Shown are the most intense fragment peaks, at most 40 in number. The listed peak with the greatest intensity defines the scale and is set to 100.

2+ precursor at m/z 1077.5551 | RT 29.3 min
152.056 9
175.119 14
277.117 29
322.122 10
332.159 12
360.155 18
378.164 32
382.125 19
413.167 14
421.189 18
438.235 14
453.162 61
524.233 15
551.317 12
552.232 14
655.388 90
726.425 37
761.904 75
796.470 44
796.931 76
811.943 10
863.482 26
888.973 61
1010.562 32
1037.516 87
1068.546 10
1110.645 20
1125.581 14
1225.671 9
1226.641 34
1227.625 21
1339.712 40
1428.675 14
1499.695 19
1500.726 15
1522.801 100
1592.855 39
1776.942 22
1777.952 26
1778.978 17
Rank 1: [Formyl]-TFTPSPGVITDFHAPGGLGVR, probability 75% or T[Formyl]FTPSPGVITDFHAPGGLGVR, probability 5%
Same sequence; the site is what is uncertain.
From protein: Biotin carboxylase (CCNA_01961, A0A0H3CAS3); Location: 345-365; Protein's organism: Caulobacter vibrioides; Observed mass: 2153.096 Da
What each peak is under the best match: 175.119 y1; 277.117 b2; 360.155 b3-H2O; 378.164 b3; 438.235 internal-PSPGV; 551.317 internal-PSPGVI; 655.388 y7; 726.425 y8; 796.931 y16++; 863.482 y9; 888.973 y18++; 1010.562 y10; 1068.546 precursor-H2O++; 1125.581 y11; 1226.641 y12; 1339.712 y13; 1428.675 b13; 1592.855 y16; 1776.942 y18; 1777.952 y18 iso1

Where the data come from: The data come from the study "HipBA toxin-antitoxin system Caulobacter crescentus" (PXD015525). Species: Caulobacter vibrioides NA1000. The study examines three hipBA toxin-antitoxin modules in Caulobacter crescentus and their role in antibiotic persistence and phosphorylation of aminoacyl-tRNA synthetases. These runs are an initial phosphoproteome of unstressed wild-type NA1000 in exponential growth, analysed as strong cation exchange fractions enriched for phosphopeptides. Cells lysed by pressure disruption, TCA/acetone protein precipitation, Lys-C/trypsin digestion, SCX fractionation, Fe-IMAC phosphopeptide enrichment; nano-LC C18 reversed phase, Q Exactive data-dependent MS/MS, positive mode. Sample details: strain: NA1000; material: cells; genotype: wild type; time: exponential phase; medium: PYE; extract: SCX fraction, IMAC phosphopeptide enrichment. The proteins had been digested by trypsin. Instrument used: Q Exactive. Fragmentation used: HCD.